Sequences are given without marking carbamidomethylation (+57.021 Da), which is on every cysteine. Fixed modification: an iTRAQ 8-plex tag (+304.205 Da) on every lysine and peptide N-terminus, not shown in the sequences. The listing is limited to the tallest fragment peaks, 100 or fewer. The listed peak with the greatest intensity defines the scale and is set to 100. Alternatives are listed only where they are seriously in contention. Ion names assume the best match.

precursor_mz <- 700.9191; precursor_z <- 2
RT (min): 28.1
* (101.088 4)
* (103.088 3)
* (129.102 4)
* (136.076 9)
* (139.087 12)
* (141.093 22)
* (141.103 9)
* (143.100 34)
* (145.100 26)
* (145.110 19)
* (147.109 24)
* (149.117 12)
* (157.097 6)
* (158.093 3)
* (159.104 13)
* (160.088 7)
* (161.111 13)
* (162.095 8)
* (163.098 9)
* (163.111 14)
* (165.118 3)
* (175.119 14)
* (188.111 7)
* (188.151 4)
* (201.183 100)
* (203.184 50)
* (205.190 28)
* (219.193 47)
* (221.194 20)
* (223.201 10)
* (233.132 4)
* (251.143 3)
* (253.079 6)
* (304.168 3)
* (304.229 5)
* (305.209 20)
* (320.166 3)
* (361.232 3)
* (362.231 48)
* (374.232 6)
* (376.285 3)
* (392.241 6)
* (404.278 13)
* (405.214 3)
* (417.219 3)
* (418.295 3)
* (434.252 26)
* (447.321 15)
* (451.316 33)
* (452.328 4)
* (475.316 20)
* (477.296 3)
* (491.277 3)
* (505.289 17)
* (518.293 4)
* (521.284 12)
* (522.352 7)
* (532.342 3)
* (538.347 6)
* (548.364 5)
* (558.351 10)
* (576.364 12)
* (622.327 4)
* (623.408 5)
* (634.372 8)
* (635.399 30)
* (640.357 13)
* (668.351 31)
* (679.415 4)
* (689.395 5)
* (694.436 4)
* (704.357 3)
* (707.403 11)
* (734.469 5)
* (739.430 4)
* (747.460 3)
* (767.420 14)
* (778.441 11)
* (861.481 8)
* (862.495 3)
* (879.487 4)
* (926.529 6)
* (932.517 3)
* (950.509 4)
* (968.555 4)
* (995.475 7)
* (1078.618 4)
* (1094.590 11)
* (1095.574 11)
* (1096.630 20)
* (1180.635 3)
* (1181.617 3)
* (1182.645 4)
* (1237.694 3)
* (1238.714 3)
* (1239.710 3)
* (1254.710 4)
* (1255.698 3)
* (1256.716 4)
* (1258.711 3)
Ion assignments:
y1 451.316
y2 522.352
y4 694.436
y6 926.529
b1 362.231
b2 475.316
b3 576.364
b4 707.403
b5 778.441
b6 879.487
b3-H2O 558.351
b4-H2O 689.395
b6-H2O 861.481
b7-H2O 932.517
a2 447.321
a3 548.364
tag ion 305.209
Best match: GITMATAK - 0.99
Modifications: only the fixed ones | Molecular formula: C47[13C]14H109N15[15N]2O17S | Monoisotopic mass: 1399.8318 Da | Precursor mass error: -5.8 ppm | Bonds covered: 7 of 7

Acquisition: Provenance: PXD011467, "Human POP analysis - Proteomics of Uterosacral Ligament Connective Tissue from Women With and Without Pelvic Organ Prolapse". The biological source of the sample is Homo sapiens. Conditions of this sample: material: uterosacral ligament connective tissue. Peptides were produced with trypsin as the protease. Source instrument: Q Exactive.